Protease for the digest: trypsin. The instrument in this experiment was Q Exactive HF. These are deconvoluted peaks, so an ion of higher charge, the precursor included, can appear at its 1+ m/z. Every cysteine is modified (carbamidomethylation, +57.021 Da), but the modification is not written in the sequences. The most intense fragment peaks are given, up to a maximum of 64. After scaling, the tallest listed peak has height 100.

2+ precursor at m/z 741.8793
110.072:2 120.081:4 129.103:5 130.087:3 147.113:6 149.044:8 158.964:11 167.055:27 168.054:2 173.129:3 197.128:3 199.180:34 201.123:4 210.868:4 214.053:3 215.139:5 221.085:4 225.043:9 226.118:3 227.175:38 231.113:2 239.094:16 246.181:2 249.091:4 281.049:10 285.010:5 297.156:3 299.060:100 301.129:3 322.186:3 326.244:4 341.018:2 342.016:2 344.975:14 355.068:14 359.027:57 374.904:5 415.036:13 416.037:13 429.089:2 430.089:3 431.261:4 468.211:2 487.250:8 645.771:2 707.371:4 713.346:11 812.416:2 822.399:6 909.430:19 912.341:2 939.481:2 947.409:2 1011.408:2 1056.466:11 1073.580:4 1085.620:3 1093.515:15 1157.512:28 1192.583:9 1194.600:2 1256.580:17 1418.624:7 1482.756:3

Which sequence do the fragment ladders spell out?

The 2+ precursor ion, m/z 741.8793, has neutral mass 1481.744 Da.

In the y series, reading runs from the C-terminus and begins at water plus a proton (19.018):
y1 147.113: +128.095 = K
y2 246.181: +99.068 = V
y4 431.261: +185.080 = a gap, perhaps A + N, or G + Q
y6 707.371: +276.110 = a gap, perhaps E + F
y7 822.399: +115.028 = D
y8 909.430: +87.031 = S
y9 1056.466: +147.036 = M(+15.99)
y10 1157.512: +101.046 = T
y11 1256.580: +99.068 = V
Spacing between the final y ion and MH+: 226.17 = perhaps L/I + L/I

b series read N-terminus first; origin at a proton (1.007):
b2 227.175: +226.168 = perhaps L/I + L/I
b3 326.244: +99.069 = V

Combined: [gap 226.168]VTM(+15.99)SD[gap 276.110][gap 185.080]VK. These steps give only the mass of each gap.

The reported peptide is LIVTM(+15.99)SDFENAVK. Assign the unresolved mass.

LI weighs 226.168, for the gap of 226.168.
FE weighs 276.111, for the gap of 276.110.
NA weighs 185.080, for the gap of 185.080.
Peptide mass: 1481.744 Da (calculated).

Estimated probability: 0.99
Annotation:
120.08: imm(F)
129.10: y1-H2O
130.09: y1-NH3
147.11: y1
199.18: a2
227.18: b2
246.18: y2
326.24: b3
431.26: y4
707.37: y6
822.40: y7
909.43: y8
1056.47: y9
1093.52: y10-CH4SO
1157.51: y10
1192.58: y11-CH4SO
1256.58: y11
1482.76: p